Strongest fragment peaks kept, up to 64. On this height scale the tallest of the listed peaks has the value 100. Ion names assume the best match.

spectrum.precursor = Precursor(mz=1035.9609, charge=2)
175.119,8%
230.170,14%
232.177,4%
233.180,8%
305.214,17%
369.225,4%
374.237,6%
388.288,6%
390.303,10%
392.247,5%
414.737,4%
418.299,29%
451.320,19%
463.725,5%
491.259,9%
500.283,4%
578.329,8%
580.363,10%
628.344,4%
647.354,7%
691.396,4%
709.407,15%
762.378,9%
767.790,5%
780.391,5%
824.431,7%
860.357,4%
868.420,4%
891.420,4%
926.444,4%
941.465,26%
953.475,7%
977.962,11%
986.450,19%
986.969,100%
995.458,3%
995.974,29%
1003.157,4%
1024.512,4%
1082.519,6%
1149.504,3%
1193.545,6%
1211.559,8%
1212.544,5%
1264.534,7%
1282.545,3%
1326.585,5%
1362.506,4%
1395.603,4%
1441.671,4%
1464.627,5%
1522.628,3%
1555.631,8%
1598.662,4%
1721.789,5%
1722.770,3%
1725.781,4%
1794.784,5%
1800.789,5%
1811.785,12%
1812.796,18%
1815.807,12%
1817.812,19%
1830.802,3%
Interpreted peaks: parent-H3PO4^2 (986.969); b1 (418.299); y1 (451.320); cleaved tag (305.214); y3 (709.407); y2 (580.363); a1 (390.303); b4-H3PO4 (762.378); y10-H3PO4 (1555.631); b2 (578.329); y7 (1211.559); b8-H3PO4 (1264.534); y5 (953.475); b3-H3PO4 (647.354); y4 (824.431); y7-H2O (1193.545); y6 (1082.519); y8 (1326.585); y3-H2O (691.396); b8 (1362.506); b4 (860.357); y9-H3PO4 (1395.603); b5-H3PO4 (891.420); b10-H3PO4 (1522.628); b7-H3PO4 (1149.504)
First choice: (tmtpro)-IC(cam)S(ph)DEEEDEEK(tmtpro), almost certain
Formula: C69[13C]14H134N15[15N]4O37PS; Calculated mass: 2069.8997 Da; Precursor mass error: +3.6 ppm; Bonds covered: 10 of 10; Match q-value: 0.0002; Source protein: Ubinuclein-1 (Ubn1, Q4G0F8); Taxon: Mus musculus; Residues the ladder does not order: none

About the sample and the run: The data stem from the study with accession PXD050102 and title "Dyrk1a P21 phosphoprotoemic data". The sample was taken from Mus musculus. Sample conditions: material: whole brain; time: postnatal day 21; extract: phosphopeptide immunoaffinity enrichment. Proteolytic enzyme: trypsin. The fragmentation method was HCD, and the measurements were made on Orbitrap Fusion.